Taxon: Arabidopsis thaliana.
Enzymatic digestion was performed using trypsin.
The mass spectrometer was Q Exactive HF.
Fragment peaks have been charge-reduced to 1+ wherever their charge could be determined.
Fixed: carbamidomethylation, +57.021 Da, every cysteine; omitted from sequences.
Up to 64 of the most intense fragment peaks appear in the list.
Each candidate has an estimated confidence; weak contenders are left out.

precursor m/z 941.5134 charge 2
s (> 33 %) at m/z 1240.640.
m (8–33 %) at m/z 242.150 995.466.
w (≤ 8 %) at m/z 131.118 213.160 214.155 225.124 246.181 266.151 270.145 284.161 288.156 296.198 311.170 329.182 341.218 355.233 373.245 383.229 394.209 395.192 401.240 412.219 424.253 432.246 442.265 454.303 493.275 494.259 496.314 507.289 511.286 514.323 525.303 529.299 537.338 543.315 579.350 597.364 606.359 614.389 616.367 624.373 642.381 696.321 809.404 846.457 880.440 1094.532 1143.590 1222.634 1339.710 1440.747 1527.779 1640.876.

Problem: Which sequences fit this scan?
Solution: IQLSTVPPAETEAIADVK
P(correct): 0.99

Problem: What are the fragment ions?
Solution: 246.181 is y2; 432.246 is y4; 616.367 is y6; 846.457 is y8; 1143.590 is y11; 1240.640 is y12; 1339.710 is y13; 1440.747 is y14; 1527.779 is y15; 1640.876 is y16; 242.150 is b2; 355.233 is b3; 442.265 is b4; 543.315 is b5; 642.381 is b6; 1222.634 is y12-H2O; 225.124 is b2-NH3; 424.253 is b4-H2O; 525.303 is b5-H2O; 624.373 is b6-H2O; 214.155 is a2; 614.389 is a6; 266.151 is int PPA; 270.145 is int STV-H2O; 288.156 is int STV; 311.170 is int QLS-H2O; 329.182 is int QLS; 395.192 is int PPAE; 401.240 is int LSTV

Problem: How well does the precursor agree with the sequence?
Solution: Since the calculated m/z is 941.5120, the error works out to +1.5 ppm.